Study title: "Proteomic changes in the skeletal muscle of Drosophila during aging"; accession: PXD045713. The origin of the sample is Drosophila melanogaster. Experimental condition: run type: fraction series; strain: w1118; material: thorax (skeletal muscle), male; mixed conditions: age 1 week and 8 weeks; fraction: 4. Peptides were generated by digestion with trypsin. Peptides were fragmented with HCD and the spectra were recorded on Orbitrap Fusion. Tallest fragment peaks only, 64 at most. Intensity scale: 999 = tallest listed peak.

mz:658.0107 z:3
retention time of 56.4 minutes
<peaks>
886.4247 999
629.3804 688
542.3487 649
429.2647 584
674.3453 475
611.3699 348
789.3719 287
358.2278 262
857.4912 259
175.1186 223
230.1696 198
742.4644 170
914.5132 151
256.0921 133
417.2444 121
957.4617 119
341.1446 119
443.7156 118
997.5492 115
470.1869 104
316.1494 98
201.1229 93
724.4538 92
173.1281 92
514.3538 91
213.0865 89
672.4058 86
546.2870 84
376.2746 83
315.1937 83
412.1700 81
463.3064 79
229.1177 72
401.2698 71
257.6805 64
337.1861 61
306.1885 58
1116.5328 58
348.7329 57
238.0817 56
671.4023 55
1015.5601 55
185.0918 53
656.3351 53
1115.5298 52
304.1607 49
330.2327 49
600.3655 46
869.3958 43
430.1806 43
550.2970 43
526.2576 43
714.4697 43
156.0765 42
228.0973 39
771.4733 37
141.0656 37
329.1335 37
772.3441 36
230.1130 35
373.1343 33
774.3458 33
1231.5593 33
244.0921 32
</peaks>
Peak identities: 886.4247 y7; 629.3804 b4; 542.3487 b3; 429.2647 b2; 674.3453 y5; 611.3699 b4-H2O; 789.3719 y6; 358.2278 b1; 857.4912 b6; 175.1186 y1; 230.1696 tag ion; 742.4644 b5; 914.5132 b7; 417.2444 y3; 957.4617 y8; 341.1446 int(PDQ); 443.7156 y7++; 997.5492 b8-H2O; 470.1869 int(PDQE); 316.1494 int(SLD); 201.1229 int(IS); 724.4538 b5-H2O; 173.1281 int(IS-CO); 514.3538 a3; 213.0865 int(PD); 546.2870 y4; 229.1177 int(LD); 401.2698 a2; 1116.5328 y10 isotope; 1015.5601 b8; 185.0918 int(PD-CO); 656.3351 y5-H2O; 1115.5298 y10; 304.1607 y2; 330.2327 a1; 869.3958 y7-NH3; 714.4697 a5; 772.3441 y6-NH3; 230.1130 int(GTA); 373.1343 int(DQE); 244.0921 int(DQ)
Sequences that fit:
1. [TMT6plex]-QAISLDGTAPDQELER | firm
Modifications: a TMT 6/10/11-plex tag on the N-terminus; Precursor mass error: -0.5 ppm; Backbone bonds with an ion: 15 of 15; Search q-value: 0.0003; Protein: RE66761p (Tom70, Q8MT29); Residues: 58-73; Taxon: Drosophila melanogaster; Residues whose order the peaks leave open: none